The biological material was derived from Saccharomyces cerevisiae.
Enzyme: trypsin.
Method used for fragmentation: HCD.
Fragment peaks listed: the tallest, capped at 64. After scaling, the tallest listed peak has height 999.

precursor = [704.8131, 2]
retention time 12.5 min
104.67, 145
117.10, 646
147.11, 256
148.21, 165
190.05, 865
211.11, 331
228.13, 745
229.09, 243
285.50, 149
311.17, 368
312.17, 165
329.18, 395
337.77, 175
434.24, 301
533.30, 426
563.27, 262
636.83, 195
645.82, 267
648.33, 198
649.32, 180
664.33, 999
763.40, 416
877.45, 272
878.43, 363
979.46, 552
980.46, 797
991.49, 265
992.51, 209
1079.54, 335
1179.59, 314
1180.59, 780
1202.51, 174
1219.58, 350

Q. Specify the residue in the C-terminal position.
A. R = arginine.

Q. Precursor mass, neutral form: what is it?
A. 1407.612 Da, calculated as (m/z − 1.00728) × 2.

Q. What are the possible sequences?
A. [Acetyl]-M[Oxidation]NNNNVTEATSR (99%)

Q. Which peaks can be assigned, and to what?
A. b1 at 190.05, y4 at 434.24, y5 at 563.27, y6 at 664.33, y7 at 763.40, y8 at 877.45, y9 at 991.49, y11 at 1219.58

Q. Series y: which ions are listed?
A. y4, y5, y6, y7, y8, y9 and y11.